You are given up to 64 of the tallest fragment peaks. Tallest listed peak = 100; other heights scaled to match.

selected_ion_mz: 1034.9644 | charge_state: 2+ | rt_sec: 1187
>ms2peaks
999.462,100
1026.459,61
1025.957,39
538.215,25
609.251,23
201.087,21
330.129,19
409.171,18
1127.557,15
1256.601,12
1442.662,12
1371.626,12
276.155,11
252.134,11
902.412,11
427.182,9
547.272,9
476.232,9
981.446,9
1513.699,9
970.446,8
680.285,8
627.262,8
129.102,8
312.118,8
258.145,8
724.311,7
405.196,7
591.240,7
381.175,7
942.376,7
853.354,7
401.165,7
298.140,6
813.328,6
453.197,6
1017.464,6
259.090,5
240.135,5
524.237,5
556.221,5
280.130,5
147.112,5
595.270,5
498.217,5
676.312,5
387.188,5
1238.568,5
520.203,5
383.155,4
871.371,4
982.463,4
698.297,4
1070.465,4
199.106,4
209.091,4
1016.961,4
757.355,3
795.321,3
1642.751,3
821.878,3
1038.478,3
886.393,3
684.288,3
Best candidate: EPAEEAADEKPPEEAAEEK (high)
Formula: C86H133N21O38; Mass error: +1.1 ppm; Cleavages seen: 16 of 18; Neutral mass: 2067.914 Da
Ion assignments:
y9 999.462
parent-17^2 1026.459
parent-18^2 1025.957
b5-18 538.215
b6-18 609.251
AE internal 201.087
AEE internal 330.129
b4-18 409.171
y10 1127.557
y11 1256.601
y13 1442.662
y12 1371.626
y2 276.155
y8 902.412
b4 427.182
y5 547.272
y4 476.232
y9-18 981.446
y14 1513.699
y18^2 970.446
b7-18 680.285
b6 627.262
y1-18 129.102
AEE-18 internal 312.118
y2-18 258.145
y3 405.196
b9 942.376
AEEA internal 401.165
b3 298.140
b8 813.328
PPEE internal 453.197
EE internal 259.090
PPEEA internal 524.237
b5 556.221
b3-18 280.130
y1 147.112
PPEEAA internal 595.270
PAEEA internal 498.217
y6 676.312
y3-18 387.188
b7 698.297
b10 1070.465
a2 199.106
b2-18 209.091
y14^2 757.355
b8-18 795.321
y15 1642.751
y15^2 821.878
y16^2 886.393

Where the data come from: The sample: run type: standard. Fragmentation mode: HCD. The sample consists of synthetic peptides.